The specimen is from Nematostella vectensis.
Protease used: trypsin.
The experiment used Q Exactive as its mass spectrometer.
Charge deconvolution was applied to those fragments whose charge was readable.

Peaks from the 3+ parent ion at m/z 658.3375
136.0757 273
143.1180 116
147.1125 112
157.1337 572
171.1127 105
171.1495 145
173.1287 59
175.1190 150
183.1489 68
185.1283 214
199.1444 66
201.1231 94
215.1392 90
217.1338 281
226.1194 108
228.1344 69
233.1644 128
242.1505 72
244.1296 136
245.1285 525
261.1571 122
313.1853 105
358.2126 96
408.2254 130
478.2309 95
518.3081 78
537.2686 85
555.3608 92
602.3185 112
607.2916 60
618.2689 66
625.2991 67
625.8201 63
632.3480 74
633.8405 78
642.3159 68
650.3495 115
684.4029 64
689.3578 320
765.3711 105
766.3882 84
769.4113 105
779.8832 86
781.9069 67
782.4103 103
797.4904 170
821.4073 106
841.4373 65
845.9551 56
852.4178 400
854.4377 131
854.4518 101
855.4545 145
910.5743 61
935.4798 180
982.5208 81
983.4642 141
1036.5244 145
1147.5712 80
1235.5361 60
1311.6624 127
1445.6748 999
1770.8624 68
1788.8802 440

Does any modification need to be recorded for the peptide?
No.

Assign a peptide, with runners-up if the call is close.
AIFSDKFQTGLDLEFNK
Certainty: confident, 99%

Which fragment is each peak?
mz,ion
147.1125,y1
157.1337,a2
185.1283,b2
244.1296,y2-NH3
261.1571,y2
408.2254,y3
478.2309,FSDK internal
537.2686,y4
632.3480,y5-H2O
650.3495,y5
765.3711,y6
821.4073,y14²⁺
935.4798,y8
1036.5244,y9
1147.5712,y10-NH3
1311.6624,y11
1770.8624,y15-H2O
1788.8802,y15